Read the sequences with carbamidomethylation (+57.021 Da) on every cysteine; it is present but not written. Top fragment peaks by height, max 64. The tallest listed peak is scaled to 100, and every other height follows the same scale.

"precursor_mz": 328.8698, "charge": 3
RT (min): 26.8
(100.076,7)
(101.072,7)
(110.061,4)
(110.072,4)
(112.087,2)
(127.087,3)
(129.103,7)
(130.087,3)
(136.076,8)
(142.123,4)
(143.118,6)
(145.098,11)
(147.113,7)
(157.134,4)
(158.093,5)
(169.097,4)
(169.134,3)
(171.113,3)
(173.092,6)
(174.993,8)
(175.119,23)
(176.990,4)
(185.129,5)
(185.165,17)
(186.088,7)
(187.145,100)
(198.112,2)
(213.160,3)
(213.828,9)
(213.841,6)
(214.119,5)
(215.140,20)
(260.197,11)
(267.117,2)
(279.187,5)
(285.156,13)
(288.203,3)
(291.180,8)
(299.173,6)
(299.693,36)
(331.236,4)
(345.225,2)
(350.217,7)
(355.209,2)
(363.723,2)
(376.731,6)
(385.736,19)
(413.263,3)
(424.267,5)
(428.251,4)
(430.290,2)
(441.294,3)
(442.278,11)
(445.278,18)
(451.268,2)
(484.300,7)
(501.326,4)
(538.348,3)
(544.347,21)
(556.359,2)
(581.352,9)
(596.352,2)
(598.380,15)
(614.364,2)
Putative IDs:
1) TLATPAVRR, probability 0.99
Calculated monoisotopic mass: 983.5876 Da; Mass error: -0.0 ppm; Intensity explained: 59%; Backbone bonds with an ion: 7 of 8; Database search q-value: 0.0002; Species: Homo sapiens; Precursor neutral mass: 983.588 Da
Annotation: 112.087 -> imm. R-NH3 | 143.118 -> internal AV-CO | 145.098 -> internal AT-CO | 157.134 -> internal LA-CO | 158.093 -> y1-NH3 | 169.097 -> internal PA | 171.113 -> internal AV | 173.092 -> internal AT | 175.119 -> y1 | 185.129 -> internal LA | 187.145 -> a2 | 215.140 -> b2 | 291.180 -> y5-NH3++ | 299.693 -> y5++ | 350.217 -> y6++ | 376.731 -> y7-H2O++ | 385.736 -> y7++ | 413.263 -> y3-NH3 | 424.267 -> internal PAVR | 430.290 -> y3 | 442.278 -> y8++ | 484.300 -> y4-NH3 | 501.326 -> y4 | 581.352 -> y5-NH3 | 598.380 -> y5

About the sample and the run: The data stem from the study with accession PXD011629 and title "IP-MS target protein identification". Recorded for this sample: material: SDS-PAGE gel band of immunoprecipitate; treatment: immunoprecipitation with monoclonal antibody; extract: antibody pull-down, in-gel digest. For digestion, trypsin was used. These are HCD spectra.